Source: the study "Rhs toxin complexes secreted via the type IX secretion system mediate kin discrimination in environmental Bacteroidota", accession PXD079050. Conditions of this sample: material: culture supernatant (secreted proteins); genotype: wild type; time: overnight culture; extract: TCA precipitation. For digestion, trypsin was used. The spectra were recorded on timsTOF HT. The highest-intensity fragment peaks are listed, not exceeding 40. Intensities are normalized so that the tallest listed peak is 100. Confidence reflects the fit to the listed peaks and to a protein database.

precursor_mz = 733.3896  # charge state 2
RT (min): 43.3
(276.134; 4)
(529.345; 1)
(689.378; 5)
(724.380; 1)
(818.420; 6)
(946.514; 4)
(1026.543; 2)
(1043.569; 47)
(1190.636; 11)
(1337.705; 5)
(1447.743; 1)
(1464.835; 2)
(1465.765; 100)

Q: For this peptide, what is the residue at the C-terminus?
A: R = arginine.

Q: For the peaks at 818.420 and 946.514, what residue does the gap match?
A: Observed 128.094, residue mass 128.095, matched to lysine (K).

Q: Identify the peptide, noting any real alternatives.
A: {"GAFFPKEC[Carbamidomethyl]LQIR": "very strong"}

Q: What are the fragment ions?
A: prec+ at 1465.765, y8+ at 1043.569, y9+ at 1190.636, y6+ at 818.420, y10+ at 1337.705, y5+ at 689.378, y7+ at 946.514, b3+ at 276.134, y8-NH3+ at 1026.543, prec-H2O++ at 724.380, y4+ at 529.345

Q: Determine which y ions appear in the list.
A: y4, y5, y6, y7, y8, y9 and y10.

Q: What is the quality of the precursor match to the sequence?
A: We calculate m/z 733.3847, so the error is +6.7 ppm.

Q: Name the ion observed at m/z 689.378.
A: The peak at m/z 689.378 is y5+: the last 5 residues (CLQIR), charge 1+.